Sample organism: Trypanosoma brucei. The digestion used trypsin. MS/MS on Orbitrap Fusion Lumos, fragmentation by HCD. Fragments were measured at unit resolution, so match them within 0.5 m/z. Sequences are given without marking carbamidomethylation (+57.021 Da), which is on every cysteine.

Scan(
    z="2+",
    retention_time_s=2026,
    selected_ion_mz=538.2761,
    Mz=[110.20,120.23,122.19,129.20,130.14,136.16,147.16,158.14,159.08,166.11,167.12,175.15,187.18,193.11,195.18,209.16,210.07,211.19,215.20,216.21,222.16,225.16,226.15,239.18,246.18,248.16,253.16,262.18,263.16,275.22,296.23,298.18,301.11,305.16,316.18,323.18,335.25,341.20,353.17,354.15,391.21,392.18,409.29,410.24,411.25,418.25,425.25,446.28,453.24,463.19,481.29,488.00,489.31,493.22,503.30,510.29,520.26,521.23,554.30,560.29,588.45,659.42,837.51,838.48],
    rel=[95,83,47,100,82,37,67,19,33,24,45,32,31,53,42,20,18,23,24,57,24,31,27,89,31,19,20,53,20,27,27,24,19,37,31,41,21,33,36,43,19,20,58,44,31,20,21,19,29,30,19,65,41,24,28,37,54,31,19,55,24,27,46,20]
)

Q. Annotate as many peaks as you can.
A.
| m/z | ion |
|---|---|
| 110.20 | imm(H) |
| 120.23 | imm(F) |
| 129.20 | y1-18 |
| 147.16 | y1 |
| 211.19 | a2 |
| 239.18 | b2 |
| 262.18 | y2 |
| 354.15 | b3 |
| 391.21 | y3-18 |
| 409.29 | y3 |
| 425.25 | a4 |
| 453.24 | b4 |
| 488.00 | y8(2+) |
| 554.30 | b5 |
| 837.51 | y7 |
| 838.48 | y7 iso1 |

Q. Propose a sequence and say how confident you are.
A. THDVTIFDK
Match probability: 99%

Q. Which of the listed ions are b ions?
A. b2, b3, b4 and b5.